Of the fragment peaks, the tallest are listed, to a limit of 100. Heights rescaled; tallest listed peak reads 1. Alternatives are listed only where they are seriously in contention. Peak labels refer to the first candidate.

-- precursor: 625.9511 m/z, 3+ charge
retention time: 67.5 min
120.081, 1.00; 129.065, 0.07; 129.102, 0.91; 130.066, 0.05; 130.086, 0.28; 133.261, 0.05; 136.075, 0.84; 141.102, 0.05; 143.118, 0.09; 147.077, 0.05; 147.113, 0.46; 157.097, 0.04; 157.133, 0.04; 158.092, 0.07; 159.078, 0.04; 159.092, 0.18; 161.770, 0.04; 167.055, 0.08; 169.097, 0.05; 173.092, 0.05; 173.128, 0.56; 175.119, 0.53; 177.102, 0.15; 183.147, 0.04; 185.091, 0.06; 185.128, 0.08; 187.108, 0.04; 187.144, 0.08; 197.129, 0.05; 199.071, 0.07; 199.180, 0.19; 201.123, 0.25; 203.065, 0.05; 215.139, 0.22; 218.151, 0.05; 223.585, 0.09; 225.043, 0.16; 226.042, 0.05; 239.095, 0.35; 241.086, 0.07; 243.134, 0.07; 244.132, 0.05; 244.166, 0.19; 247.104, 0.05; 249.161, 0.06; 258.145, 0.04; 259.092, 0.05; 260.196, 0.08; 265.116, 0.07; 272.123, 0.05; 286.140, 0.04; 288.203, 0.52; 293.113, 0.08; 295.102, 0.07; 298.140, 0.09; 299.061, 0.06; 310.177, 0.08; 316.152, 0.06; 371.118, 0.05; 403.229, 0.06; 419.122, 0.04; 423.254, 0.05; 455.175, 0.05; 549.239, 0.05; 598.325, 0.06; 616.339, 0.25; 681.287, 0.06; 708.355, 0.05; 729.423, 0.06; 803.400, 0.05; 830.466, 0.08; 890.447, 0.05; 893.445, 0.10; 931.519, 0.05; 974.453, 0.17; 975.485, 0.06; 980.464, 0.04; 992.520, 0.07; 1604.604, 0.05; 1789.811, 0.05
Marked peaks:
120.081  imm. F
136.075  imm. Y
158.092  y1-NH3
175.119  y1
265.116  a2
288.203  y2
293.113  b2
403.229  y3
419.122  internal-EC[+57.0215]E
598.325  y5-H2O
616.339  y5
729.423  y6
830.466  y7
931.519  y8
Call: YEC[+57.0215]EESFTTLNVDIR
Match confidence: 0.99
Competing matches: none
Modifications: carbamidomethylation on C3 | Mass error: -2.2 ppm | Explained intensity: 34% | Measured neutral mass: 1874.831 Da

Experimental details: Sample source (organism): Mus musculus. Recorded for this sample: material: male germ cells; fraction: fraction 1. The digestion used trypsin. The instrument in this experiment was Q Exactive HF; ions were fragmented by HCD.